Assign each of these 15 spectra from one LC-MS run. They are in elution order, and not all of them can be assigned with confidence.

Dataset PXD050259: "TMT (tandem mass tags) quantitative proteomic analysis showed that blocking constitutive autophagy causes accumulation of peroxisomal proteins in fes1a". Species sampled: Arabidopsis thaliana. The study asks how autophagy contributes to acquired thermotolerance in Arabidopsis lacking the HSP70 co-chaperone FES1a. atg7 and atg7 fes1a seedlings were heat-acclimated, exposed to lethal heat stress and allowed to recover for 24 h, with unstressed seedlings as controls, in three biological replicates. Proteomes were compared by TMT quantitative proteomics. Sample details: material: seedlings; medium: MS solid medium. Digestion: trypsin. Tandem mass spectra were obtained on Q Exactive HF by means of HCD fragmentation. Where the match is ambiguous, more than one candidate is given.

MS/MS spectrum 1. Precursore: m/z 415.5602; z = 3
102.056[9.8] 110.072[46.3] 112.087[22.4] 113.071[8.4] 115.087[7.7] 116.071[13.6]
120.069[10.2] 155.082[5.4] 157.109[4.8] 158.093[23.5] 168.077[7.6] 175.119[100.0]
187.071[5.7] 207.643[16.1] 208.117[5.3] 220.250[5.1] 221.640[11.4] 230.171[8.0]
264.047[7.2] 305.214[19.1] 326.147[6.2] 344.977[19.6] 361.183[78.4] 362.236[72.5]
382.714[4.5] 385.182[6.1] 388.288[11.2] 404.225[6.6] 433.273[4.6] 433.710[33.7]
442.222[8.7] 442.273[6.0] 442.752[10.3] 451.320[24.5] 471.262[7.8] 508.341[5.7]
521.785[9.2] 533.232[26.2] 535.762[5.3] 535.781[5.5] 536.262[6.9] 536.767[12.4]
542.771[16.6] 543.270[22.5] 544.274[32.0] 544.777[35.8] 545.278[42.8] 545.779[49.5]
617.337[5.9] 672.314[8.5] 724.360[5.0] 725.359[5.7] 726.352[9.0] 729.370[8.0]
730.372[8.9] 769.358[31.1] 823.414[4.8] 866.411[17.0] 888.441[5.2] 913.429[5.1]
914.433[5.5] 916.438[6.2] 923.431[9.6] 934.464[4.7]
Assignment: [+304.2071]-GPPRGDGER, probability 75%
Labelled peaks:
- y(1), 175.119
- y(3), 361.183
- y(5), 533.232
- y(8)++, 442.222
- b(1), 362.236
- b(6)++, 442.752
- b(7)++, 471.262
- b(8)++, 535.781
- y(1)-H2O, 157.109
- y(1)-NH3, 158.093
- y(7)-NH3, 769.358
- y(7)-NH3++, 385.182
- y(8)-NH3, 866.411
- y(8)-NH3++, 433.710
- internal GE, 187.071
- immonium E, 102.056
- immonium R-NH3, 112.087
- whole tag, 305.214

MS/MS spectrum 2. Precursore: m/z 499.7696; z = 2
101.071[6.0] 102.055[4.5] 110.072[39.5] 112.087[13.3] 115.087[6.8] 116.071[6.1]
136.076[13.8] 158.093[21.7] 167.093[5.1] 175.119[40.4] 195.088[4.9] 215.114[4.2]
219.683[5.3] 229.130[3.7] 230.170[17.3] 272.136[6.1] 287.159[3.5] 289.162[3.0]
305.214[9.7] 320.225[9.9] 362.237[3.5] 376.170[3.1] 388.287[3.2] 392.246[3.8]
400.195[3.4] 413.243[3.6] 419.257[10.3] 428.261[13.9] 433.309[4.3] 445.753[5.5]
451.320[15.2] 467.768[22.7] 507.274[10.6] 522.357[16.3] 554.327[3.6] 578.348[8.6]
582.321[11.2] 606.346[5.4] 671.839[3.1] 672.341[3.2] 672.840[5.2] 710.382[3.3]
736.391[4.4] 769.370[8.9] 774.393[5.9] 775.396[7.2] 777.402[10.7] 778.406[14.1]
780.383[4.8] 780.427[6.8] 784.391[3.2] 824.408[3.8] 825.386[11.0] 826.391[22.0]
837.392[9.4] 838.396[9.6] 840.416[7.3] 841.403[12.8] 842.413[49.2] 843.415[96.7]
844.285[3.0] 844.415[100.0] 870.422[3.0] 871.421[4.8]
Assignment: [+304.2071]-GGYQGGR, probability 55%
Labelled peaks:
- y(1), 175.119
- y(3), 289.162
- b(1), 362.237
- b(2), 419.257
- b(3), 582.321
- b(4), 710.382
- y(1)-NH3, 158.093
- y(2)-NH3, 215.114
- y(3)-NH3, 272.136
- y(4)-NH3, 400.195
- a(3), 554.327
- immonium Q, 101.071
- immonium R-NH3, 112.087
- immonium Y, 136.076
- whole tag, 305.214

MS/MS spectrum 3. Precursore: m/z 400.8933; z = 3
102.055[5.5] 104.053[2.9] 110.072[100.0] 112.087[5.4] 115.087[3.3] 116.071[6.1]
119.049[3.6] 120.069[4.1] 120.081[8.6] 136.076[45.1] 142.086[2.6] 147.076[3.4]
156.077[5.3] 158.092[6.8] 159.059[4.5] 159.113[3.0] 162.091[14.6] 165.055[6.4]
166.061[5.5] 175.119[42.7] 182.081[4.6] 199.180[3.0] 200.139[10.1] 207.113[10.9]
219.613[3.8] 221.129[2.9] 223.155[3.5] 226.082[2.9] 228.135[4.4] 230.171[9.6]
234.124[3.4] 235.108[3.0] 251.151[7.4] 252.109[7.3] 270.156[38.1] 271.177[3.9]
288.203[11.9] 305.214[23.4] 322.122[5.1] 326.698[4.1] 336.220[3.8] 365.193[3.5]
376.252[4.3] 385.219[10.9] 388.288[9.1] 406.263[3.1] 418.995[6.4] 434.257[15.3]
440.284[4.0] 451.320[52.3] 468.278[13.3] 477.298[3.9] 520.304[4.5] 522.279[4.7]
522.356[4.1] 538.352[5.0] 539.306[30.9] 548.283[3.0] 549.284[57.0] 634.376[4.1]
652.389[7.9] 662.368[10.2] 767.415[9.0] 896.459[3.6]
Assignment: [+304.2071]-EDLHNIR, probability 80%
Labelled peaks:
- y(1), 175.119
- y(2), 288.203
- y(4), 539.306
- y(4)++, 270.156
- y(5), 652.389
- y(5)++, 326.698
- y(6), 767.415
- b(1), 434.257
- b(2), 549.284
- b(3), 662.368
- y(1)-NH3, 158.092
- y(2)-NH3, 271.177
- y(3)-NH3, 385.219
- y(4)-NH3, 522.279
- a(1), 406.263
- a(3), 634.376
- internal NI-CO, 200.139
- internal LH-CO, 223.155
- internal NI, 228.135
- internal LH, 251.151
- internal HN, 252.109
- internal LHN, 365.193
- immonium E, 102.055
- immonium H, 110.072
- immonium R-NH3, 112.087
- whole tag, 305.214

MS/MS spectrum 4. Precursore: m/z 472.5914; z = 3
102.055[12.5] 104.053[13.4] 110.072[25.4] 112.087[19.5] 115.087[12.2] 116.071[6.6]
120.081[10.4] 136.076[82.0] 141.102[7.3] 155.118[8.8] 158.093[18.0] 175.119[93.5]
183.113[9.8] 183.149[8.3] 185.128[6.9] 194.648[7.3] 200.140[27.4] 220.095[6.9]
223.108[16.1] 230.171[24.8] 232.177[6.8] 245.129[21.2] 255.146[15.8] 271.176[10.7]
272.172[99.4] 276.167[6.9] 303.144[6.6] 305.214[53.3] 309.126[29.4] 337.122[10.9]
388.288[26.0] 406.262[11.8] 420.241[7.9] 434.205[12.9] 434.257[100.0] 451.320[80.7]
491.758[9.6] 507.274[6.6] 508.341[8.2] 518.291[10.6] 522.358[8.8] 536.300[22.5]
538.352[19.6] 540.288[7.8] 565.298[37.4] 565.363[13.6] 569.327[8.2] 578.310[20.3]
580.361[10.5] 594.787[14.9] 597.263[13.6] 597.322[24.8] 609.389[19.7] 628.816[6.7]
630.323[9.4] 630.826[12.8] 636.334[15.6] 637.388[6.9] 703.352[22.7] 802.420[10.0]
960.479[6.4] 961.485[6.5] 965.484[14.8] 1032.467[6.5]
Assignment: [+304.2071]-EYVYREPR, probability 70%
Labelled peaks:
- y(1), 175.119
- y(2), 272.172
- y(7)++, 491.758
- b(1), 434.257
- b(2), 597.322
- y(1)-NH3, 158.093
- y(2)-NH3, 255.146
- y(4)-NH3, 540.288
- y(5)-NH3, 703.352
- y(6)-NH3, 802.420
- y(7)-NH3, 965.484
- a(1), 406.262
- a(2), 569.327
- immonium E, 102.055
- immonium R-NH3, 112.087
- immonium Y, 136.076
- whole tag, 305.214

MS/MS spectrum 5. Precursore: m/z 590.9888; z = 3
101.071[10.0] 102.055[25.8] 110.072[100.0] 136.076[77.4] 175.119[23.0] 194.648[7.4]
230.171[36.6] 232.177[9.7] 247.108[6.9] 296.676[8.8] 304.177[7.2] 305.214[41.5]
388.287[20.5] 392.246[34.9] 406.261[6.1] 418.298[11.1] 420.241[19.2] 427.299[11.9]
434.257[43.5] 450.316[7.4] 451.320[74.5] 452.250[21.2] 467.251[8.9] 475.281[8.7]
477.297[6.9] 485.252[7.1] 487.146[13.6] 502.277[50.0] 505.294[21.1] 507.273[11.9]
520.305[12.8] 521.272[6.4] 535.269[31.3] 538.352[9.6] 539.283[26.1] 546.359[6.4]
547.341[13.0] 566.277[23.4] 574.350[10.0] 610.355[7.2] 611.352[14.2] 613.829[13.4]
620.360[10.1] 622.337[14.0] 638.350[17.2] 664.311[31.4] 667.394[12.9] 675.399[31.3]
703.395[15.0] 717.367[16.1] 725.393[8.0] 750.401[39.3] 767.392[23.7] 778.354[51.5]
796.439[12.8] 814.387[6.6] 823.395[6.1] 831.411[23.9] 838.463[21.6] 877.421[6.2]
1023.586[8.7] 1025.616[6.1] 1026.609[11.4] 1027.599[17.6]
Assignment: [+304.2071]-IEQYHEESK[+304.2071], probability 99%
Monoisotopic mass: 1769.9445 Da
Intensity explained: 35%
Bonds covered: 8 of 8
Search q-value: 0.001
Labelled peaks:
- y(1), 451.320
- y(2), 538.352
- y(3), 667.394
- y(4), 796.439
- y(5)++, 467.251
- b(1), 418.298
- b(2), 547.341
- b(3), 675.399
- b(4), 838.463
- immonium Q, 101.071
- immonium E, 102.055
- immonium H, 110.072
- immonium Y, 136.076
- whole tag, 305.214
Looks chimeric with: [+304.2071]-DDENVNSQPFM[+15.9949]R [z=3] - y(1) 175.119, b(2) 535.269, y(4) 566.277, b(3) 664.311, b(4) 778.354, b(5) 877.421

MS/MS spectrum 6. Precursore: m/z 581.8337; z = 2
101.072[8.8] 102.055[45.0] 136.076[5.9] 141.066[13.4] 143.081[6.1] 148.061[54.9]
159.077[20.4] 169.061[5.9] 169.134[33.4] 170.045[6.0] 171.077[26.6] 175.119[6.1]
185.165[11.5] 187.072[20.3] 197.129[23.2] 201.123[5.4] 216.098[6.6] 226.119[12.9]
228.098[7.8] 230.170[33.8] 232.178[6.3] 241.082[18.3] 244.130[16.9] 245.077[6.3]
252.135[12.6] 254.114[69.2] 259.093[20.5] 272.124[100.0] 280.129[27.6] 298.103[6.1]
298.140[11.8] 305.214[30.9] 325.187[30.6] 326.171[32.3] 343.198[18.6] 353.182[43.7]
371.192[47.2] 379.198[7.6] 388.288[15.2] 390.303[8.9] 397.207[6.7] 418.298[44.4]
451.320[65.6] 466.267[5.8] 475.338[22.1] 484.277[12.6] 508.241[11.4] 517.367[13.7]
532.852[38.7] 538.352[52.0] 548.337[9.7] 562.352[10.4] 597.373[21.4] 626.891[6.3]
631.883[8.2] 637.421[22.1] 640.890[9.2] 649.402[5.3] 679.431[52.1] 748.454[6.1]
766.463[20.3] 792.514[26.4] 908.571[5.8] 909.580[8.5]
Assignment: [+42.0106]-GTPVEVSK[+304.2071], probability 80%
Labelled peaks:
- y(1), 451.320
- y(2), 538.352
- y(3), 637.421
- y(4), 766.463
- b(3), 298.140
- b(4), 397.207
- y(4)-H2O, 748.454
- b(3)-H2O, 280.129
- b(4)-H2O, 379.198
- b(5)-H2O, 508.241
- immonium E, 102.055
- whole tag, 305.214

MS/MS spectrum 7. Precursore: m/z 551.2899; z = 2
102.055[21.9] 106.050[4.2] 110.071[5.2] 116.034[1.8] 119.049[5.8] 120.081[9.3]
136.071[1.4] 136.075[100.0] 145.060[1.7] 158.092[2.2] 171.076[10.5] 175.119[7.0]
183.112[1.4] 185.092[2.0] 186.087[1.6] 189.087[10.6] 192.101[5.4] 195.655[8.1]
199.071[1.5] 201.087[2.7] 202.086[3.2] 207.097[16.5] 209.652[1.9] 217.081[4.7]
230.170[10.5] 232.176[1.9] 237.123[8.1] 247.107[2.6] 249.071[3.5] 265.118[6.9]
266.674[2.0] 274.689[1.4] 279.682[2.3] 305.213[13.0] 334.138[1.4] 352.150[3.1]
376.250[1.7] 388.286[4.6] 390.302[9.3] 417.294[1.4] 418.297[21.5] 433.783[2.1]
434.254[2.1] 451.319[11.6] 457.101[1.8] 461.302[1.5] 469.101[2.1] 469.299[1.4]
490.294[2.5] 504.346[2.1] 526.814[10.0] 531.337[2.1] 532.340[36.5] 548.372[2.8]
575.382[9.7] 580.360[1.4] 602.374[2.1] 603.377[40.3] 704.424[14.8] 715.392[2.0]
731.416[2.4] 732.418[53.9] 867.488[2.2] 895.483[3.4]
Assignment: [+304.2071]-INAEYTS, probability 85%
Monoisotopic mass: 1100.5674 Da
Intensity explained: 73%
Bonds covered: 6 of 6
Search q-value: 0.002
Labelled peaks:
- y(1), 106.050
- y(2), 207.097
- b(1), 418.297
- b(2), 532.340
- b(3), 603.377
- b(4), 732.418
- b(5), 895.483
- y(2)-H2O, 189.087
- y(3)-H2O, 352.150
- b(4)-NH3, 715.392
- a(1), 390.302
- a(2), 504.346
- a(3), 575.382
- a(4), 704.424
- a(5), 867.488
- internal NA-CO, 158.092
- internal NA, 186.087
- internal AE, 201.087
- internal YT-CO, 237.123
- internal YT-H2O, 247.107
- internal YT, 265.118
- immonium E, 102.055
- immonium Y, 136.075
- whole tag, 305.213

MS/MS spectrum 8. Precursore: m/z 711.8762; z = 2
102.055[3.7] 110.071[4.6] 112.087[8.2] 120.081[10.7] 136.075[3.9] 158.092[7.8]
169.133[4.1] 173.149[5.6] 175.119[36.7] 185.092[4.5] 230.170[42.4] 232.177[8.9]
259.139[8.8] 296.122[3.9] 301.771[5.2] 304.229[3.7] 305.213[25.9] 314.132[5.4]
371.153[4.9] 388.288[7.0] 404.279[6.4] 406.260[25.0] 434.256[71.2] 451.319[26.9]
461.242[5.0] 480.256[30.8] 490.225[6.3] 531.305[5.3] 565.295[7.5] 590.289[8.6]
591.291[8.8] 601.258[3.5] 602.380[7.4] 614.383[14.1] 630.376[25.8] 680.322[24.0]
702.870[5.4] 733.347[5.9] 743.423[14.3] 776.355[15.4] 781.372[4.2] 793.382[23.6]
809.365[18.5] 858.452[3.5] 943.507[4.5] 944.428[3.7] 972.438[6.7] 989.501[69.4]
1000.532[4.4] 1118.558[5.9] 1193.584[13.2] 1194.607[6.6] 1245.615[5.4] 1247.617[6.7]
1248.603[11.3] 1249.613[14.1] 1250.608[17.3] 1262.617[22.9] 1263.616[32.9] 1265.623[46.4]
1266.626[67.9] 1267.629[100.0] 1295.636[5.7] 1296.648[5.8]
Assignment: [+304.2071]-EPVPSEGFTR, probability 65%
Labelled peaks:
- y(1), 175.119
- y(4), 480.256
- y(7), 793.382
- y(9), 989.501
- b(1), 434.256
- b(2), 531.305
- b(3), 630.376
- b(6), 943.507
- b(7), 1000.532
- y(1)-NH3, 158.092
- y(2)-NH3, 259.139
- y(5)-H2O, 591.291
- y(7)-NH3, 776.355
- a(1), 406.260
- a(3), 602.380
- p-H2O++, 702.870
- internal PSE-H2O, 296.122
- internal PSE, 314.132
- internal PSEG, 371.153
- immonium E, 102.055
- immonium R-NH3, 112.087
- immonium F, 120.081
- whole tag, 305.213

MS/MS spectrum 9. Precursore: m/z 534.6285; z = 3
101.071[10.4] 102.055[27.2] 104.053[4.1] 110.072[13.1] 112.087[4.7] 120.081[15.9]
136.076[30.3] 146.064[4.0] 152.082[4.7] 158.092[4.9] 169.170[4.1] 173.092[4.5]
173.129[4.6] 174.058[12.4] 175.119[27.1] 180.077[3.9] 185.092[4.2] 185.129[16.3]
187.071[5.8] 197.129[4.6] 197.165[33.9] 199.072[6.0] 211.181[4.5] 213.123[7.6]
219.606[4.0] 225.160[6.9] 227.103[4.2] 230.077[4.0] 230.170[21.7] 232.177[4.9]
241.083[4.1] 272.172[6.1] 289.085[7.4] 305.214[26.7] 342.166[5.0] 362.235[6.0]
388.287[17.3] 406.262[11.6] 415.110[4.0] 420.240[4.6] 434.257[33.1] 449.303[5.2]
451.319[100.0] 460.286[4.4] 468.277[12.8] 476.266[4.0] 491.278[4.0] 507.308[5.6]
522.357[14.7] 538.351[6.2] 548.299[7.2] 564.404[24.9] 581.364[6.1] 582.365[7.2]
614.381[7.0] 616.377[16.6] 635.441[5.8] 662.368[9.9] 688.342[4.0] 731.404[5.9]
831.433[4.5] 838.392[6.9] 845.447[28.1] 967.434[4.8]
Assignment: [+304.2071]-EMSGEELAK[+304.2071], probability 80%
Labelled peaks:
- y(1), 451.319
- y(2), 522.357
- y(3), 635.441
- b(1), 434.257
- b(5), 838.392
- b(6), 967.434
- a(1), 406.262
- immonium E, 102.055
- immonium M, 104.053
- whole tag, 305.214

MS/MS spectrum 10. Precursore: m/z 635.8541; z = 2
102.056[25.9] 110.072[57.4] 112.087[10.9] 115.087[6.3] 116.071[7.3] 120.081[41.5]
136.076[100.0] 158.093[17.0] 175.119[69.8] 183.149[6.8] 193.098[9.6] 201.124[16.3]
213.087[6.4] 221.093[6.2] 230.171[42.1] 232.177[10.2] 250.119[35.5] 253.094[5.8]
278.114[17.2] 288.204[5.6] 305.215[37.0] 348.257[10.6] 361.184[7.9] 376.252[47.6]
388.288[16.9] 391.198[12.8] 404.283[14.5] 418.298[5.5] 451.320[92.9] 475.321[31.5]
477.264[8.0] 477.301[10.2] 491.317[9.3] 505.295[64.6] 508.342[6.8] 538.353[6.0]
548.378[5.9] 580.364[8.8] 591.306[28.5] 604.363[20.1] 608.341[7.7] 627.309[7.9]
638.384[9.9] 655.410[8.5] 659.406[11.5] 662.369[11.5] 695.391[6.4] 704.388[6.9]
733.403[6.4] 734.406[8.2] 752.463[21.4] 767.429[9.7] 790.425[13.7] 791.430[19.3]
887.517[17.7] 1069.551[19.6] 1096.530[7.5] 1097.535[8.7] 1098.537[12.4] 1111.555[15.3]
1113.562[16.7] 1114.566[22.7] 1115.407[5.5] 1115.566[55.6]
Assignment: unknown

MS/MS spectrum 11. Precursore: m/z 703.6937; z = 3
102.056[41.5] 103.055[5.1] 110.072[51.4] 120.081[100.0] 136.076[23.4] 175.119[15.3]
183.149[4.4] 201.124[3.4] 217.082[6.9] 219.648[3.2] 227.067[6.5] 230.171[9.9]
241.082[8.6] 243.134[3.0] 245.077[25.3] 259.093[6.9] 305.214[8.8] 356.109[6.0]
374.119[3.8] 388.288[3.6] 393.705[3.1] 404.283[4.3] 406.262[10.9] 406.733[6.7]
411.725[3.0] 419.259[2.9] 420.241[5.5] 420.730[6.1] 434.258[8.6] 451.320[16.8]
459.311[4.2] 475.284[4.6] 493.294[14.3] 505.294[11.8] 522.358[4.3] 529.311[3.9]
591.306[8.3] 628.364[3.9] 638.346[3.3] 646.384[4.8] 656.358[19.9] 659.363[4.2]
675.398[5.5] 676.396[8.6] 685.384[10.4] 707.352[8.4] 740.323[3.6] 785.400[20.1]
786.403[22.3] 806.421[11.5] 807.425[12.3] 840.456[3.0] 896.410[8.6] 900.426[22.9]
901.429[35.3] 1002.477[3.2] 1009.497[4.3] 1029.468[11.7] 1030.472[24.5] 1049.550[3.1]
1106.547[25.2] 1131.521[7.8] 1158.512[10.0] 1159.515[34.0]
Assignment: [+304.2071]-EAPTHYPLGVSEFSDR, probability 75%
Labelled peaks:
- y(1), 175.119
- y(6), 740.323
- y(8), 896.410
- y(9), 1009.497
- y(10), 1106.547
- b(1), 434.258
- b(2), 505.294
- b(5), 840.456
- b(5)++, 420.730
- b(5)-H2O++, 411.725
- a(1), 406.262
- immonium E, 102.056
- immonium H, 110.072
- immonium F, 120.081
- immonium Y, 136.076
- whole tag, 305.214

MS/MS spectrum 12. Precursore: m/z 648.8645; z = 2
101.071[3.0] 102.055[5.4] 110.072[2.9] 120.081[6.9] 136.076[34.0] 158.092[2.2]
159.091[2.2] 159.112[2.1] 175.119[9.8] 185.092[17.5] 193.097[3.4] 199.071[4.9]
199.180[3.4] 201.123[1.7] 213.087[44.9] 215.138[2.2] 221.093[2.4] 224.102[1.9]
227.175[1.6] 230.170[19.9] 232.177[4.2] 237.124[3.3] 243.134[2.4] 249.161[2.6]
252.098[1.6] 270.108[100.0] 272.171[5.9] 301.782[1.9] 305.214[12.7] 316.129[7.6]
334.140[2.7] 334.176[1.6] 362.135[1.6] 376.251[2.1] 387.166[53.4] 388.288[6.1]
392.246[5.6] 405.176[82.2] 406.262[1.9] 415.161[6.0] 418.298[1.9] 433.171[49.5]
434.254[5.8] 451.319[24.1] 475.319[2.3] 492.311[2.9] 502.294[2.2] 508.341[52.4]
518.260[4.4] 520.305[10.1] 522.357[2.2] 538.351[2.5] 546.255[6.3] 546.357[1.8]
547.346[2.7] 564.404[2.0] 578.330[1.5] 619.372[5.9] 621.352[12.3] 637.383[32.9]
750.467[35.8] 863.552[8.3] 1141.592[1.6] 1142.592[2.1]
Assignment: unknown

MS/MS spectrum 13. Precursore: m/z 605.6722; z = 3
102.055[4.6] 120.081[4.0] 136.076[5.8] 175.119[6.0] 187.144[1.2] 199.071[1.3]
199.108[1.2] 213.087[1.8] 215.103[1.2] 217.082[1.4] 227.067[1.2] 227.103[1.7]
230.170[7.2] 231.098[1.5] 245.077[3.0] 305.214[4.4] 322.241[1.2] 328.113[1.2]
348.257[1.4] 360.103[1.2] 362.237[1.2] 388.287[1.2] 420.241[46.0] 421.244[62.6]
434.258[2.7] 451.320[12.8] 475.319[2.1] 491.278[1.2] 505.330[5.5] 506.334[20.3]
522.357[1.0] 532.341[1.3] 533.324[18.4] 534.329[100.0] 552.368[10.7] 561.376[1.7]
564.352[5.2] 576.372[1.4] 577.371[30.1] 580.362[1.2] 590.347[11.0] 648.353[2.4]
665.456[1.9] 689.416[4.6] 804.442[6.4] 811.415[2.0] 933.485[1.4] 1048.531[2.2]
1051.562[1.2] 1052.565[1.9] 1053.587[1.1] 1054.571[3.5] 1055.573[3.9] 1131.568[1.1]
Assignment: no reliable match
Part of the spectrum fits: [+304.2071]-GLDVDEDTLTK[+304.2071] [z=3] - y(1) 451.320, b(2) 475.319, y(2) 552.368, b(3) 590.347, y(3) 665.456, b(4) 689.416, b(5) 804.442, b(6) 933.485

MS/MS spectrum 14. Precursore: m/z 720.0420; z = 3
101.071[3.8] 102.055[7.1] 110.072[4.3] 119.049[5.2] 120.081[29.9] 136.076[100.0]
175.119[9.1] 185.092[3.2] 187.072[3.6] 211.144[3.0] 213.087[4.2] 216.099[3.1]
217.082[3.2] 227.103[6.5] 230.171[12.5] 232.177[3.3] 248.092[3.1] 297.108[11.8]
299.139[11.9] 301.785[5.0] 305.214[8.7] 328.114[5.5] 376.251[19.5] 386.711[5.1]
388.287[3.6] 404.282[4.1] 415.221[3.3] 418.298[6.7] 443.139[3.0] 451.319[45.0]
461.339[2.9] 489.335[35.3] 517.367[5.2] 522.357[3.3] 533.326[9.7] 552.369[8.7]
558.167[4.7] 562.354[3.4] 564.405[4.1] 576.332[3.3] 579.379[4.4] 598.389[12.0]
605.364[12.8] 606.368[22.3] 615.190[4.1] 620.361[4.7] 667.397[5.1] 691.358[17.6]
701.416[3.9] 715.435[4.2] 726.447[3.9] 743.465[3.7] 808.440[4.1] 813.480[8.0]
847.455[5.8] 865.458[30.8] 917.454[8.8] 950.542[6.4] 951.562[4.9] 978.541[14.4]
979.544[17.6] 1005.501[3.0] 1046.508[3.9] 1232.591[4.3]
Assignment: [+304.2071]-AIPDDDDGELSQFK[+304.2071], probability 95%
Monoisotopic mass: 2157.1087 Da
Intensity explained: 31%
Bonds covered: 7 of 13
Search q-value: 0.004
Labelled peaks:
- y(1), 451.319
- y(2), 598.389
- y(3), 726.447
- y(4), 813.480
- b(1), 376.251
- b(2), 489.335
- b(4), 701.416
- a(2), 461.339
- internal PDD, 328.114
- internal PDDD, 443.139
- internal PDDDD, 558.167
- internal PDDDDG, 615.190
- immonium Q, 101.071
- immonium E, 102.055
- immonium F, 120.081
- whole tag, 305.214

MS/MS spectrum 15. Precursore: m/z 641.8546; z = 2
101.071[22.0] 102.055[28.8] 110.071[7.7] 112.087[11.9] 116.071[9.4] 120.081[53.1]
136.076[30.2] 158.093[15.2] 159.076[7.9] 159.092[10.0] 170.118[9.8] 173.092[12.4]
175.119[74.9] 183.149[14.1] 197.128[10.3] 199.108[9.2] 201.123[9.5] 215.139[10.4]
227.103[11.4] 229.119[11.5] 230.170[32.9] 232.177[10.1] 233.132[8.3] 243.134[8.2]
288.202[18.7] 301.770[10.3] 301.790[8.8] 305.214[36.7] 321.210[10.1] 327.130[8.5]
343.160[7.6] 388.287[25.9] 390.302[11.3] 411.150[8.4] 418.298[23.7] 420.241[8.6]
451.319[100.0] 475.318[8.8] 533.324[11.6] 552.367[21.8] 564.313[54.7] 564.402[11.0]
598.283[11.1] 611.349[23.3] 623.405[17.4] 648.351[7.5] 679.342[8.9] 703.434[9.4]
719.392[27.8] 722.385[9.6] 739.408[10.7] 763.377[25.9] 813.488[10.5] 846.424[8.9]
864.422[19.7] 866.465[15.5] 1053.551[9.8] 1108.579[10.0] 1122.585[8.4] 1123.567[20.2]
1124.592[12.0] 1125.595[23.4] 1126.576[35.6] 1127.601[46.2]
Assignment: [+304.2071]-LGEDFLER, probability 85%
Monoisotopic mass: 1281.6890 Da
Intensity explained: 32%
Bonds covered: 6 of 7
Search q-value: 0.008
Labelled peaks:
- y(1), 175.119
- y(4), 564.313
- y(5), 679.342
- b(1), 418.298
- b(2), 475.318
- b(4), 719.392
- b(5), 866.465
- b(7), 1108.579
- y(1)-NH3, 158.093
- a(1), 390.302
- immonium E, 102.055
- immonium R-NH3, 112.087
- immonium F, 120.081
- whole tag, 305.214